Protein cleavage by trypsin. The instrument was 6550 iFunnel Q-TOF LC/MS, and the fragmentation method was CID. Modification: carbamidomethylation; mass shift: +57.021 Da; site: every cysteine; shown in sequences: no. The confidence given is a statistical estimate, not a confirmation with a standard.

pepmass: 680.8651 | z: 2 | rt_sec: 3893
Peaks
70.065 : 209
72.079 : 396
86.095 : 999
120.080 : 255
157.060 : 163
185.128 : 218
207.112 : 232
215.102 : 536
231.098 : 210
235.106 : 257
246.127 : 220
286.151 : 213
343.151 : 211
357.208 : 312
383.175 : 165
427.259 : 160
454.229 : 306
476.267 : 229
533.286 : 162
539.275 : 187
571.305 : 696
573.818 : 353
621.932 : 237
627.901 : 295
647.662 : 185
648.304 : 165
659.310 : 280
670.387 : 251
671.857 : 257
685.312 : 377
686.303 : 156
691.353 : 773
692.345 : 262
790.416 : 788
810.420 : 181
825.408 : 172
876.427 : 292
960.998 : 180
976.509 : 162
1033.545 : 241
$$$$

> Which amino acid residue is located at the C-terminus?
Arginine, i.e. R.

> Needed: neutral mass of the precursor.
1359.716 Da, where the mass equals 2 times (m/z − 1.00728).

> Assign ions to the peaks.
ion	m/z
y4+	476.27
y5+ +G	533.29
y7+ +GT	691.35
y8+ +V	790.42
y10+ +SV	976.51
y11+ +G	1033.55
y12++ +I	573.82
b2+ +VD	215.10
b6+	571.31
b7+ +V	670.39
b5-H2O+	454.23
b9-H2O+	810.42
precursor-H2O++	671.86
imm(P)	70.07
imm(V)	72.08
imm(L/I)	86.10
imm(F)	120.08

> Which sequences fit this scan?
- VDIGSVVGTGPFGR	0.99

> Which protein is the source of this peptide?
Dihydrolipoamide acetyltransferase component of pyruvate dehydrogenase complex (L484_016376, W9RW48, Morus notabilis), residues 202 to 215.

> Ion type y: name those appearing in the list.
y4, y5, y7, y8, y10, y11 and y12.

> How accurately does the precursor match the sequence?
The computed m/z is 680.8646; the error is therefore +0.7 ppm.

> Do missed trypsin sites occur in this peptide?
No missed sites.